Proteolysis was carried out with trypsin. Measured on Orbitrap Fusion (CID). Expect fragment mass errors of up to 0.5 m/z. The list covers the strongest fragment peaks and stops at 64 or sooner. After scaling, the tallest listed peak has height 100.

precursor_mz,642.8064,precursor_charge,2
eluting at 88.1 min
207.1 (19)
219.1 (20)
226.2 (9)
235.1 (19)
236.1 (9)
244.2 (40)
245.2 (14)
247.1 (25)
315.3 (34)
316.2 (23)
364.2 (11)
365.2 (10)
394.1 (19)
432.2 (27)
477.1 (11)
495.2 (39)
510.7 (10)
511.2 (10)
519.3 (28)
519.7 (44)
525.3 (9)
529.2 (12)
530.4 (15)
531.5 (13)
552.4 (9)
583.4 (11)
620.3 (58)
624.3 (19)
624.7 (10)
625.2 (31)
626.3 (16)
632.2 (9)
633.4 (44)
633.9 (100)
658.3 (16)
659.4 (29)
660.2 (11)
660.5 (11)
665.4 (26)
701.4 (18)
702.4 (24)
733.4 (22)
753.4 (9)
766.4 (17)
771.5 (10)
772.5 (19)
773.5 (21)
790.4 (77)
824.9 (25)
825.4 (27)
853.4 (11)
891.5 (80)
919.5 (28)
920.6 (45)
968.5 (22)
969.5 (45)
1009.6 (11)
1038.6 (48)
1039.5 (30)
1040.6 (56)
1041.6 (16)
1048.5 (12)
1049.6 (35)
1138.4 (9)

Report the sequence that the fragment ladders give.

The precursor ion at m/z 642.8064 carries charge 2+, so its neutral mass is 1283.598 Da.

The y series is read from the C-terminus and starts from water plus a proton (19.018):
y ion 432.2: +413.2 = an open gap
y ion 519.3: +87.1 = S
y ion 620.3: +101.0 = T
y ion 733.4: +113.1 = L/I
y ion 790.4: +57.0 = G
y ion 891.5: +101.1 = T
y ion 1038.6: +147.1 = F
Gap from the last y ion to MH+: 246.0 = tentatively D + M, or F + V, or M(+15.99) + V, order unknown

b-ion series, N-terminus onward, starting at 1.007 (a proton):
b2 247.1: +246.1 = tentatively D + M, or F + V, or M(+15.99) + V, order unknown
b3 394.1: +147.0 = F
b4 495.2: +101.1 = T
b5 552.4: +57.2 = G
b6 665.4: +113.0 = L/I
b7 766.4: +101.0 = T
b8 853.4: +87.0 = S
b ion 1009.6: +156.2 = tentatively R, or G + V, order unknown
b ion 1138.4: +128.8 = E
Mass difference, last b ion to MH+ minus H2O: 128.2 = K/Q

Sequence with mass gaps: <246.1>FTGLTS<156.2>E(K/Q). Leu and Ile weigh the same, so both are written L.

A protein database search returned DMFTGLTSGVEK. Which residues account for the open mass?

246.1: DM, 246.067 by calculation
156.2: GV, 156.090 by calculation
The whole peptide comes to 1283.607 Da, against 1283.598 measured.

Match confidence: 99%
What each peak is: 432.2 y4 | 519.3 y5 | 620.3 y6 | 733.4 y7 | 790.4 y8 | 891.5 y9 | 1038.6 y10 | 519.7 y10²⁺ | 247.1 b2 | 394.1 b3 | 495.2 b4 | 552.4 b5 | 665.4 b6 | 766.4 b7 | 853.4 b8 | 1009.6 b10 | 1138.4 b11 | 772.5 y8-H2O | 773.5 y8-NH3 | 477.1 b4-H2O | 219.1 a2 | 825.4 a8 | 633.9 precursor-H2O²⁺ | 1039.5 y10 iso1